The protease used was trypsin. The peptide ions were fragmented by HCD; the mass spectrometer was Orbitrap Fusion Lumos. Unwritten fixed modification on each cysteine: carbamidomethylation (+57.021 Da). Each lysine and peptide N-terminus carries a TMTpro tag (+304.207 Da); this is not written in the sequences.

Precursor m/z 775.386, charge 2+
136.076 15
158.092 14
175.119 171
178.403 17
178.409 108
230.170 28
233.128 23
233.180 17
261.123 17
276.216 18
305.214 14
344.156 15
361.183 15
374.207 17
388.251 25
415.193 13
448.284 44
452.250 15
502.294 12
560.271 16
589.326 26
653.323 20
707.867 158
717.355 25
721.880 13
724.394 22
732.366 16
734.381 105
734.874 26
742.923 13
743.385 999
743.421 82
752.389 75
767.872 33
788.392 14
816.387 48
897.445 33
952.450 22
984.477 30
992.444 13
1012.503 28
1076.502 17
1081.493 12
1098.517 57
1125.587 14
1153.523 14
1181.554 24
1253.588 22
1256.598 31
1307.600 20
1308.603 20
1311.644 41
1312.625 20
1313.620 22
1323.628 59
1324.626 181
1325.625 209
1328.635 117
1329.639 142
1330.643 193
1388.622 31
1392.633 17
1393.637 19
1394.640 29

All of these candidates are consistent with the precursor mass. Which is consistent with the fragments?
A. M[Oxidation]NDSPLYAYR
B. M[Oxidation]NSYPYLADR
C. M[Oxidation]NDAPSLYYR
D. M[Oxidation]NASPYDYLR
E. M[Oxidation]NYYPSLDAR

It is B, M[Oxidation]NSYPYLADR. b and y ions matched to peaks: 4 for A, 10 for B, 4 for C, 4 for D and 6 for E.

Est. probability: 99%
Interpreted peaks:
- 136.076: imm(Y)
- 158.092: y1-NH3
- 175.119: y1
- 305.214: cleaved tag
- 344.156: y3-NH3
- 361.183: y3
- 452.250: b1
- 502.294: b2-CH4SO
- 589.326: b3-CH4SO
- 653.323: b3
- 717.355: y6-NH3
- 734.381: y6
- 743.385: prec-CH4SO 2+
- 752.389: b4-CH4SO
- 788.392: a4
- 816.387: b4
- 897.445: y7
- 984.477: y8
- 1012.503: b6-CH4SO
- 1076.502: b6
- 1081.493: y9-NH3
- 1098.517: y9
- 1125.587: b7-CH4SO
- 1311.644: b9-CH4SO